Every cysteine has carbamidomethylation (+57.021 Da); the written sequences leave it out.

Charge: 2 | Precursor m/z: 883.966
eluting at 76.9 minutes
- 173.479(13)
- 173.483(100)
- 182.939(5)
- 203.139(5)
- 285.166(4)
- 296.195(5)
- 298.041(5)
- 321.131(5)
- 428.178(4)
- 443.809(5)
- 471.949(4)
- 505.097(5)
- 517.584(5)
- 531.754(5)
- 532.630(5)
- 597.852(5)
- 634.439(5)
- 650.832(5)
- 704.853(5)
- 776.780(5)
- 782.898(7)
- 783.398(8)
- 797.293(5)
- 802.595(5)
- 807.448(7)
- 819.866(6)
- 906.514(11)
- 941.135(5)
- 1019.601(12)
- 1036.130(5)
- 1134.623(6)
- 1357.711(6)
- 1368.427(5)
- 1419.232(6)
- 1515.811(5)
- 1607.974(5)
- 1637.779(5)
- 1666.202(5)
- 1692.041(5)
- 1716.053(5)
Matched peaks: 203.139 -> y2; 285.166 -> b3; 704.853 -> b13++; 782.898 -> b15++; 783.398 -> b15++ M+1; 807.448 -> b8; 906.514 -> b9; 1019.601 -> b10; 1134.623 -> b11
Match: GARPTQPVVIDNCGVLA [highly likely]
Modified residues: only the fixed ones
Chemical formula: C75H127N23O24S
Calculated mass: 1765.9145 Da
Matched intensity: 20%
Cleavages seen: 7 of 16
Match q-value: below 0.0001
Measured neutral mass: 1765.917 Da

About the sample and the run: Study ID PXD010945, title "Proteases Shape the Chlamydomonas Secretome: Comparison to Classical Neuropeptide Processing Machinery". This sample is of Chlamydomonas reinhardtii origin. Sample details: material: soluble secretome of mating gametes; extract: SDS-PAGE gel slice, tryptic digest. Enzyme: trypsin. Mass spectrometer Orbitrap Fusion, fragmentation HCD.